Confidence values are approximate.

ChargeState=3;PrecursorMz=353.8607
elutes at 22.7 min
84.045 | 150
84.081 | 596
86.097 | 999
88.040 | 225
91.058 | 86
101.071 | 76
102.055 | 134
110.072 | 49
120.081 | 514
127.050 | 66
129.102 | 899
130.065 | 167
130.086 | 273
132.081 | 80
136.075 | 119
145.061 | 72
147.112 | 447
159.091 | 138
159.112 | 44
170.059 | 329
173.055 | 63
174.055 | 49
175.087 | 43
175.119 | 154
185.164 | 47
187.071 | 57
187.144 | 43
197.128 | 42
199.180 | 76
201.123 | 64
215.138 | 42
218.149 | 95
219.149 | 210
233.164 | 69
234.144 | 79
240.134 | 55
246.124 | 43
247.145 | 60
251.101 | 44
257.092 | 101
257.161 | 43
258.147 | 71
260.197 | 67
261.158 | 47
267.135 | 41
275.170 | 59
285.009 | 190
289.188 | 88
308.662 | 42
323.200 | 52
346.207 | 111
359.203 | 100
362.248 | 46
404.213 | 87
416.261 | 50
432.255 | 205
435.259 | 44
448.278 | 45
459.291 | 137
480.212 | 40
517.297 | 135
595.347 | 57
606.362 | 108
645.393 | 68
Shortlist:
1. DGEIKLDAAK 99%
PTMs: none | Backbone bonds with an ion: 7 of 9 | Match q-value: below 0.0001 | Protein's organism: Rattus norvegicus | Precursor neutral mass: 1058.560 Da | Stretches of unproven order: D1-G2, E3-I4
Ion assignments:
imm(E-H2O) 84.05
imm(K-NH3) 84.08
imm(L/I) 86.10
a1 88.04
imm(E) 102.06
y1-H2O 129.10
y1-NH3 130.09
a2 145.06
y1 147.11
b2 173.06
y2-NH3 201.12
y2 218.15
y3 289.19
y6²⁺ 323.20
y4 404.21
y8-H2O²⁺ 435.26
y5 517.30
y6 645.39

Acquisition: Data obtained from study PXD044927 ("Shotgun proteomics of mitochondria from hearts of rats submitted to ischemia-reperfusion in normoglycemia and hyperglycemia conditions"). Source species: Rattus norvegicus. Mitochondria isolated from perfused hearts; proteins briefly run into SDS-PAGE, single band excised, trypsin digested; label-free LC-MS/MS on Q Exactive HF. Sample conditions: material: cardiac mitochondria; treatment: ex vivo ischemia-reperfusion; medium: hyperglycemic Krebs-Henseleit buffer. Enzyme used for proteolysis: trypsin. Instrument for these spectra: Q Exactive HF.